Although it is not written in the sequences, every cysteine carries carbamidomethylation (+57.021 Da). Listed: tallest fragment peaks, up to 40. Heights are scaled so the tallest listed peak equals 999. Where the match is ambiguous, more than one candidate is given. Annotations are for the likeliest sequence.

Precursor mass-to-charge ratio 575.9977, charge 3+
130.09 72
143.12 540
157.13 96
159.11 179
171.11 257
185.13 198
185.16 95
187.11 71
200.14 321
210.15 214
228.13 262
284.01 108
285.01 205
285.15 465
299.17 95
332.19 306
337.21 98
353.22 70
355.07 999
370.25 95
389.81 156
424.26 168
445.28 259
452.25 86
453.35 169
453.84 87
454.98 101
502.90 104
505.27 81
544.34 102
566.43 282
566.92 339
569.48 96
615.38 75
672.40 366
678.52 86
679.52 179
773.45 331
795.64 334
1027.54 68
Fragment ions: [(332.19, "y3"), (445.28, "y4"), (544.34, "y5"), (615.38, "y6"), (672.40, "y7"), (773.45, "y8"), (171.11, "b2"), (285.15, "b3"), (130.09, "y1-NH3"), (452.25, "b5-NH3"), (143.12, "a2"), (228.13, "internal GAV"), (299.17, "internal NIA")]
Proposed peptides:
1) GLNIALVNGTTGAVLGQK | 90%
Monoisotopic mass: 1724.9785 Da
Precursor error: -4.2 ppm
Bond coverage: 8 of 17
Taxon: Homo sapiens

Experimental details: This sample is of Homo sapiens origin. The protease here was trypsin. Ion dissociation was performed by HCD.